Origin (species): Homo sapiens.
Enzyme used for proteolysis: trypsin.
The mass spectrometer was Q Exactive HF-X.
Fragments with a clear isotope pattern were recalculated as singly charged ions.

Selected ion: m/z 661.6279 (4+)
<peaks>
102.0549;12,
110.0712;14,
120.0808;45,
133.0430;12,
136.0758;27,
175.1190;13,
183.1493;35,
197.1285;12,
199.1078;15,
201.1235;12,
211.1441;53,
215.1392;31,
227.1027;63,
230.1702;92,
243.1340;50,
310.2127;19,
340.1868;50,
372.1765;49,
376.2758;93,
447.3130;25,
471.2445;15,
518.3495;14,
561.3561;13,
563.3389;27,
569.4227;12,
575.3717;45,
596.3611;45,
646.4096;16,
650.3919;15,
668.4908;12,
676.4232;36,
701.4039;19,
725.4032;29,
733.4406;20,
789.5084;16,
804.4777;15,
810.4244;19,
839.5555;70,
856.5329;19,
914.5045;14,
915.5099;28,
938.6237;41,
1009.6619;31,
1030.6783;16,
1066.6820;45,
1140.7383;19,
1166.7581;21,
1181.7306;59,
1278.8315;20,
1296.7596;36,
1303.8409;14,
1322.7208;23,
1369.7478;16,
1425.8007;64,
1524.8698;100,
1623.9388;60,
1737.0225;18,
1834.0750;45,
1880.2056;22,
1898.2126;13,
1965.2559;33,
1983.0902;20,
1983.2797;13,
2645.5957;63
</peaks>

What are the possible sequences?
1. IEEVPELPLVVEDK(tmt)VEGYK(tmt) | confident, 99%

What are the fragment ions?
1524.8698 is y9, 376.2758 is y1, 230.1702 is cleaved tag, 1425.8007 is y8, 1623.9388 is y10, 1181.7306 is y6, 243.1340 is b2, 340.1868 is int. PEL, 372.1765 is b3, 596.3611 is y3, 1834.0750 is y12, 1296.7596 is y7, 215.1392 is a2, 725.4032 is y4, 136.0758 is Y immonium, 810.4244 is b7, 310.2127 is int. PLV, 701.4039 is int. VEDK(tmt), 1737.0225 is y11, 471.2445 is b4, 102.0549 is E immonium